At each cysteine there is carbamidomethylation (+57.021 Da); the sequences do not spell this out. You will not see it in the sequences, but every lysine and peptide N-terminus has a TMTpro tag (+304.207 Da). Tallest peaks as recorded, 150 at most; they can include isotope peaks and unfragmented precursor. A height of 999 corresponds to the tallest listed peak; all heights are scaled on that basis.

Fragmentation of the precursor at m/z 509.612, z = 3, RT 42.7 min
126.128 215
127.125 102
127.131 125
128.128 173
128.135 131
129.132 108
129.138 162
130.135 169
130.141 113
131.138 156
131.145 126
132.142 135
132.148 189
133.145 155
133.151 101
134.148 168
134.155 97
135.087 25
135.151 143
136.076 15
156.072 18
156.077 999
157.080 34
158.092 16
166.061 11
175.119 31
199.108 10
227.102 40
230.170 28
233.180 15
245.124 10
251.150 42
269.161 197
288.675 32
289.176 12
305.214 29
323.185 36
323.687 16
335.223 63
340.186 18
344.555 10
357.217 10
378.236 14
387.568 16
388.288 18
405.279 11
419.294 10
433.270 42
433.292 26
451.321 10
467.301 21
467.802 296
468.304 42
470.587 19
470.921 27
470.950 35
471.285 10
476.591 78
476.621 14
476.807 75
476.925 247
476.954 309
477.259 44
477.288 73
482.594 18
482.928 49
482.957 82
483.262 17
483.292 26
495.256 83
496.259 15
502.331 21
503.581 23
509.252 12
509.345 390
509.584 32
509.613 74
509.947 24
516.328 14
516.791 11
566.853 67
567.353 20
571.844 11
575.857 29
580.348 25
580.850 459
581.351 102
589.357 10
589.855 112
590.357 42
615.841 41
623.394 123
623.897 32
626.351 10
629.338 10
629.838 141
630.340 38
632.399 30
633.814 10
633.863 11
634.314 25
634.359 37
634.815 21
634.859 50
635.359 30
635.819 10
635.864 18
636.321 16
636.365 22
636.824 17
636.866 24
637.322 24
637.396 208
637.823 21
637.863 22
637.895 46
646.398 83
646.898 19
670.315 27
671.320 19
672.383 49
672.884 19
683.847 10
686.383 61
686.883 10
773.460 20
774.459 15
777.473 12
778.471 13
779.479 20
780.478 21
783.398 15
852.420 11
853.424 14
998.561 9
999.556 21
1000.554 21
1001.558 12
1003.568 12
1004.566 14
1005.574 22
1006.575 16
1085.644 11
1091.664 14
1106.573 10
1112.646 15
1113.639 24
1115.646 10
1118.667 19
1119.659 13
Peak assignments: reporter = 126.128, reporter = 127.125, reporter = 127.131, reporter = 128.128, reporter = 128.135, reporter = 129.132, reporter = 129.138, reporter = 130.135, reporter = 130.141, reporter = 131.138, reporter = 131.145, reporter = 132.142, reporter = 132.148, reporter = 133.145, reporter = 133.151, reporter = 134.148, reporter = 134.155, reporter = 135.151, y1 = 156.077, y1 isotope = 157.080, internal PE-CO = 199.108, internal PE = 227.102, y2-H2O = 251.150, y2 = 269.161, intact tag = 305.214, internal PEI = 340.186, a1 = 405.279, b1 = 433.270, b2²⁺ = 433.292, b3-H3PO4²⁺ = 467.802, b3-H3PO4²⁺ isotope = 468.304, precursor-H3PO4³⁺ = 476.954, precursor-H3PO4³⁺ isotope = 477.288, y4 = 495.256, y4 isotope = 496.259, precursor³⁺ = 509.613, precursor³⁺ isotope = 509.947, b4-H3PO4²⁺ = 516.328, b3²⁺ = 516.791, b5-H3PO4²⁺ = 580.850, b5-H3PO4²⁺ isotope = 581.351, b5²⁺ = 629.838, b5²⁺ isotope = 630.340, b6-H3PO4²⁺ = 637.396, b6-H3PO4²⁺ isotope = 637.895, b6²⁺ = 686.383, b6²⁺ isotope = 686.883
Potential peptides:
1) QKS(+79.97)PEIH (prob. 0.99)
Matched intensity: 65%; Bonds covered: 5 of 6; Neutral mass: 1525.814 Da; Residues whose order the peaks leave open: P4-E5

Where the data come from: Taxonomy: Homo sapiens. Recorded for this sample: run type: fraction series; extract: Fe-NTA phosphopeptide enrichment; fraction: 10. Proteolysis: trypsin. The instrument was Orbitrap Ascend, and the fragmentation method was HCD.